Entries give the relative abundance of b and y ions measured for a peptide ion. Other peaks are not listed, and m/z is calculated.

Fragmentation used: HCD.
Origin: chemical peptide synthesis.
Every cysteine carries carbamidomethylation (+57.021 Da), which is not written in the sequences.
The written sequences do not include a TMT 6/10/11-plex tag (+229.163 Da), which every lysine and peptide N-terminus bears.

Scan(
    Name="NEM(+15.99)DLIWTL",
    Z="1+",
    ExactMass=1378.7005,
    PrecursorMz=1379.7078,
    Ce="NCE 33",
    mz_values=[735.318, 848.402, 961.486, 473.256, 344.213, 1147.566, 620.291, 1248.613],
    intensity_values=[100, 95, 88, 47, 26, 19, 10, 7],
    ann=["b4", "b5", "b6", "b2", "b1", "b7", "b3", "b8"]
)

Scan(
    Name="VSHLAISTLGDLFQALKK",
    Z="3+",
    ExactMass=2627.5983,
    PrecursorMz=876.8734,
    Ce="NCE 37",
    mz_values=[553.330, 662.377, 737.451, 653.437, 369.229, 666.414, 376.276, 850.535, 917.655, 329.239, 982.103, 890.043, 733.534, 416.271, 1045.713, 1192.782, 425.771, 596.895, 846.618, 1038.645, 1323.747, 1477.914, 739.461, 333.710, 946.585, 523.360, 1150.691, 459.331, 718.919, 937.567, 1151.699, 423.812, 469.287, 796.003, 1305.866, 1107.175, 1127.172, 710.950, 1779.078, 277.168, 367.270, 1436.831, 604.864, 1420.893, 1590.998, 519.811, 792.453, 892.001, 1692.046, 1208.720, 1583.899, 1711.958, 1892.162, 1963.199, 1782.995],
    intensity_values=[100, 100, 95, 91, 85, 82, 75, 71, 71, 62, 58, 55, 51, 49, 47, 47, 40, 38, 38, 36, 36, 35, 33, 31, 31, 29, 29, 27, 22, 20, 20, 18, 16, 16, 16, 15, 15, 13, 13, 11, 11, 11, 9, 9, 9, 7, 7, 7, 7, 5, 5, 4, 4, 4, 2],
    ann=["b3", "b11++", "b5", "y7++", "b5++", "b4", "y1", "b6", "y4", "b1", "y14++", "y12++", "y2", "b2", "y5", "y6", "b6++", "y6++", "y3", "y15++", "b11", "y9", "y9++", "b4++", "y13++", "y5++", "y17++", "y4++", "b12++", "b7", "b9", "y3++", "b7++", "y10++", "y7", "y16++", "b17++", "y8++", "y12", "b3++", "y2++", "b12", "b10++", "y8", "y10", "b8++", "b13++", "b15++", "y11", "b10", "b13", "b14", "y13", "y14", "b15"]
)

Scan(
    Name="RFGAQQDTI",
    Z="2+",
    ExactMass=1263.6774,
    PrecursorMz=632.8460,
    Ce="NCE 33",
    mz_values=[516.775, 567.299, 459.261, 233.150, 395.232, 789.457, 386.271, 1032.542, 132.102, 661.398, 917.515, 331.203, 476.235],
    intensity_values=[100, 22, 9, 5, 4, 4, 3, 3, 2, 2, 2, 1, 1],
    ann=["b7++", "b8++", "b6++", "y2", "b5++", "b5", "b1", "b7", "y1", "b4", "b6", "b4++", "y4"]
)

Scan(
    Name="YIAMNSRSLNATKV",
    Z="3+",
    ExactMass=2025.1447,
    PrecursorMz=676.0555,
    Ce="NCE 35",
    mz_values=[393.234, 817.466, 577.355, 760.924, 576.392, 647.429, 506.318, 961.588, 708.395, 475.344, 533.289, 822.438, 725.406, 874.556, 690.369, 725.887, 576.805, 602.864],
    intensity_values=[100, 100, 83, 83, 65, 60, 52, 52, 48, 46, 42, 38, 25, 25, 23, 23, 19, 15],
    ann=["b1", "y13++", "b3", "y12++", "y3", "y4", "b2", "y7", "b4", "y2", "b7++", "b5", "y11++", "y6", "b10++", "b11++", "b8++", "y9++"]
)